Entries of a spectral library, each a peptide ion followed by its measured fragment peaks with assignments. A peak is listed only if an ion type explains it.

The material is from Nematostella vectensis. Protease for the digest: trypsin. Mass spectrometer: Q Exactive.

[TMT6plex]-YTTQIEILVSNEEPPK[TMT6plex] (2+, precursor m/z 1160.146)
136.075[3] "Imm-Y"; 230.169[48] "cleaved tag"; 359.248[2] "y1-NH3"; 365.238[6] "a1"; 376.274[49] "y1"; 393.232[16] "b1"; 466.283[3] "a2"; 473.327[22] "y2";
494.279[8] "b2"; 552.369[5] "y3-H2O"; 570.379[100] "y3"; 577.317[3] "b3-H2O"; 595.326[8] "b3"; 681.410[6] "y4-H2O"; 695.391[5] "a4"; 699.421[7] "y4";
705.374[2] "b4-H2O"; 723.385[27] "b4"; 808.470[4] "a5"; 828.462[3] "y5"; 836.469[13] "b5"; 937.514[4] "a6"; 942.506[2] "y6"; 965.510[39] "b6";
1012.519[2] "y7-NH3"; 1029.536[9] "y7"; 1078.596[25] "b7"; 1128.606[7] "y8"; 1191.676[14] "b8"; 1241.683[4] "y9"; 1290.747[10] "b9"; 1354.761[2] "y10";
1749.896[2] "b13"
Chance of being right: 99%

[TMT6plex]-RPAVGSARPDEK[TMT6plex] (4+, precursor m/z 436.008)
102.055[6] "Imm-E"; 112.087[19] "Imm-R-NH3"; 169.096[8] "internal-PA"; 185.091[5] "internal-PD-CO"; 213.086[11] "internal-PD"; 230.169[58] "cleaved tag"; 350.195[5] "y4-H2O++"; 358.275[7] "a1";
372.197[5] "internal-GSAR"; 376.274[32] "y1"; 386.270[28] "b1"; 466.296[25] "b2-NH3"; 487.306[8] "y2-H2O"; 526.364[10] "a3"; 537.332[53] "b3-NH3"; 554.358[8] "b3";
620.343[18] "y3"; 710.448[7] "b5"; 717.395[45] "y4"; 769.483[9] "a6"; 797.480[24] "b6"; 840.522[17] "a7"; 868.517[20] "b7"; 944.533[9] "y6";
1024.617[26] "b8"; 1088.585[100] "y8"; 1187.653[29] "y9"; 1219.669[13] "b10-NH3"; 1236.697[60] "b10"; 1258.688[11] "y10"; 1355.741[20] "y11"
Chance of being right: 99%